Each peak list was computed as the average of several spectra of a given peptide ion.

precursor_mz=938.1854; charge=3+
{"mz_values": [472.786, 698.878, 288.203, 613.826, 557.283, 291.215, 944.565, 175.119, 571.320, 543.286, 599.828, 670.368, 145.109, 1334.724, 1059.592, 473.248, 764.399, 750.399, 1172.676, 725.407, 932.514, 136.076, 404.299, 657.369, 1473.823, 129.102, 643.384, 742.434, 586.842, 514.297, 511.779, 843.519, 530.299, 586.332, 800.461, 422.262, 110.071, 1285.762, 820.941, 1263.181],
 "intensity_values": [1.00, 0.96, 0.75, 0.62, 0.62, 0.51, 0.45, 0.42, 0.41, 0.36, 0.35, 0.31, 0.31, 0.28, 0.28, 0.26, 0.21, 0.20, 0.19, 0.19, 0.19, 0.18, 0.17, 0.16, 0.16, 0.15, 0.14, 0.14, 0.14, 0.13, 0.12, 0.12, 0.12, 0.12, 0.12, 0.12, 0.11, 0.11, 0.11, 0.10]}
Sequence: [iTRAQ4plex]-AQELRPNC[Carbamidomethyl]LLGMLLDTK[iTRAQ4plex]GPEIR, 0.99
Modified residues: an iTRAQ 4-plex tag on the N-terminus, carbamidomethylation on C8 and an iTRAQ 4-plex tag on K17 | Elemental formula: C116[13C]6H210N34[15N]2O35S2 | Calculated monoisotopic mass: 2811.5343 Da | Matched intensity: 76% | Cleavages seen: 16 of 21 | Residues whose order the peaks leave open: A1-E3, P6-C8, P19-E20
Peak identities: {"472.79": "y7^2+", "698.88": "b11^2+", "288.20": "y2", "613.83": "b9^2+", "557.28": "b8^2+", "944.57": "y7", "175.12": "y1", "571.32": "y5", "670.37": "b10^2+", "145.11": "cleaved tag", "1059.59": "y8", "473.25": "b3", "764.40": "b12^2+", "1172.68": "y9", "725.41": "b5-NH3", "932.51": "precursor-NH3^3+", "1473.82": "y12", "643.38": "y10^2+", "742.43": "b5", "586.84": "y9^2+", "514.30": "y4", "843.52": "y6", "530.30": "y8^2+", "586.33": "b4", "422.26": "y6^2+", "1285.76": "y10", "820.94": "b13^2+", "1263.18": "b20^2+"}

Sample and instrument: The sample analysed here came from Plasmodium falciparum. Precursors were fragmented using HCD.